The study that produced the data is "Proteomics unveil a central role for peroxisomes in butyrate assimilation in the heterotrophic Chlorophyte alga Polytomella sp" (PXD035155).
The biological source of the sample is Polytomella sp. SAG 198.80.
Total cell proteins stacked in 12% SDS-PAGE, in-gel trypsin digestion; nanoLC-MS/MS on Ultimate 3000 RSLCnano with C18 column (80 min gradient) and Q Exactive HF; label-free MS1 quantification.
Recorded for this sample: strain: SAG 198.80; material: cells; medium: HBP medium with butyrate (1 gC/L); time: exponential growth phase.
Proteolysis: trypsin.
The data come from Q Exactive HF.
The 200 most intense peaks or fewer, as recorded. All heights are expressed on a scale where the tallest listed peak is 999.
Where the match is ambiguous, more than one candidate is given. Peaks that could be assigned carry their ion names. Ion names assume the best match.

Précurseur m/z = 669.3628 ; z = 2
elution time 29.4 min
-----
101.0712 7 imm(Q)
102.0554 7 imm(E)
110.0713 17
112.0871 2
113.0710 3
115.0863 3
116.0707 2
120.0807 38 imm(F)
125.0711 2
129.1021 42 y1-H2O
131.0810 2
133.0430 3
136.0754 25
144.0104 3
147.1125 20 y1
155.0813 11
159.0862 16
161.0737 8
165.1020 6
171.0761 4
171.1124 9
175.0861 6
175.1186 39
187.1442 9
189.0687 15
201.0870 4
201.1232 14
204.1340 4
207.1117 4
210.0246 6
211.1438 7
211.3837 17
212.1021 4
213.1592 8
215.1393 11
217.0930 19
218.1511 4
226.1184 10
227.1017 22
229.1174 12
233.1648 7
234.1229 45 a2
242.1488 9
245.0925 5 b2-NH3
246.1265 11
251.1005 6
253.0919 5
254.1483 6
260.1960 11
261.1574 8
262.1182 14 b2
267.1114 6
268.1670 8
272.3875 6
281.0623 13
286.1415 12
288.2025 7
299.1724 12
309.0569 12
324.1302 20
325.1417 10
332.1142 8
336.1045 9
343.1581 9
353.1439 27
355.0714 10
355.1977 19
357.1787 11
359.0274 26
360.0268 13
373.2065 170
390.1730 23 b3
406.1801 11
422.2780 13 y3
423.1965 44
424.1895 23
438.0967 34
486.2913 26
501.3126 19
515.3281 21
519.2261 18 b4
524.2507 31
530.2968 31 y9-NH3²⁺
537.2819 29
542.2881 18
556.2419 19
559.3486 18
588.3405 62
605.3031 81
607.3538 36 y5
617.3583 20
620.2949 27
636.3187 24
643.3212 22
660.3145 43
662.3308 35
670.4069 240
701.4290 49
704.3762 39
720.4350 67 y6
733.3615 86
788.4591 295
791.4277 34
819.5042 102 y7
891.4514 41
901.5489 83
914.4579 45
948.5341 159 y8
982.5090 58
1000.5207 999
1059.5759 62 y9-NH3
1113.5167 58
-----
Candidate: NFQEVLGQFKK
Certainty: 99%
Competing matches: n/a
Modified residues: none
Chemical formula: C62H96N16O17
Monoisotopic mass: 1336.7139 Da
Share of listed intensity explained: 17%
Protein match: PCI domain-containing protein (PPAR00522_LOCUS14020, A0A7S0V359)
Residues whose order the peaks leave open: N1-F2, G7-Q8, F9-K10